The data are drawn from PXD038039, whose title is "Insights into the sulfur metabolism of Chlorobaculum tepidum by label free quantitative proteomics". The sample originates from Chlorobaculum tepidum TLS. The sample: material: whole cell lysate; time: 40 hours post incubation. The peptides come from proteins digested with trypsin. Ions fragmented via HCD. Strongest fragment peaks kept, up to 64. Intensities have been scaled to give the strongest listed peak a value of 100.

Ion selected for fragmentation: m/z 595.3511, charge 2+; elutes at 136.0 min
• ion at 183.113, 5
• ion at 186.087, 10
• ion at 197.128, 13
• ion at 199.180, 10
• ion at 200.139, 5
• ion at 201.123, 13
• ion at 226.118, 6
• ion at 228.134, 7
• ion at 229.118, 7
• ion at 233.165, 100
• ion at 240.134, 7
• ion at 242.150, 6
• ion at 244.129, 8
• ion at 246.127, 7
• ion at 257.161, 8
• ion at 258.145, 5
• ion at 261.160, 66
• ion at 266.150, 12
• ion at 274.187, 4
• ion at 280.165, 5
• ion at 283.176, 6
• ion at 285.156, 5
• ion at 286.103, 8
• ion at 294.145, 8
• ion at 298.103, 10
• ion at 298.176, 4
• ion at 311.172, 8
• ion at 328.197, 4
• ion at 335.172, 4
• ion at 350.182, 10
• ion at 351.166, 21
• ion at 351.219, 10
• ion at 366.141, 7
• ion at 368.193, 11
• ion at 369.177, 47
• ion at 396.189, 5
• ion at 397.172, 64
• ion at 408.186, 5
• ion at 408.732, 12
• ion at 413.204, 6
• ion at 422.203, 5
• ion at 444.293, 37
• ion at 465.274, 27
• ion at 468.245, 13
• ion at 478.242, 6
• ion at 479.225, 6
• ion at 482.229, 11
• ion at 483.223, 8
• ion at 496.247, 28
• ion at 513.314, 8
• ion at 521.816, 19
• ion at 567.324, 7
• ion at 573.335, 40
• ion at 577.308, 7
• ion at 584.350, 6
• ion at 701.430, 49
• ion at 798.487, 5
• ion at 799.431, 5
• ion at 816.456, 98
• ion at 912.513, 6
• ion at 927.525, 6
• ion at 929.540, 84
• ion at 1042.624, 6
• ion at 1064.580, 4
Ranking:
- FLIDKEGIVR (prob. 99%)
Modified residues: none
Formula: C55H92N14O15
Share of listed intensity explained: 58%
Backbone bonds with an ion: 7 of 9
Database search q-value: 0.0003
Source protein: Thioredoxin peroxidase (CT1492, Q8KCD0)
Location: 129-138
Species: Chlorobaculum tepidum
Stretches of unproven order: G7-I8, V9-R10
Peak assignments:
mz,ion
201.123,int. ID-CO
229.118,int. ID
233.165,a2
240.134,int. KE-H2O
244.129,int. DK
257.161,y2-NH3
258.145,int. KE
261.160,b2
274.187,y2
351.219,y6^2
408.732,y7^2
444.293,y4
465.274,y8^2
521.816,y9^2
573.335,y5
701.430,y6
799.431,y7-NH3
816.456,y7
912.513,y8-NH3
929.540,y8
1042.624,y9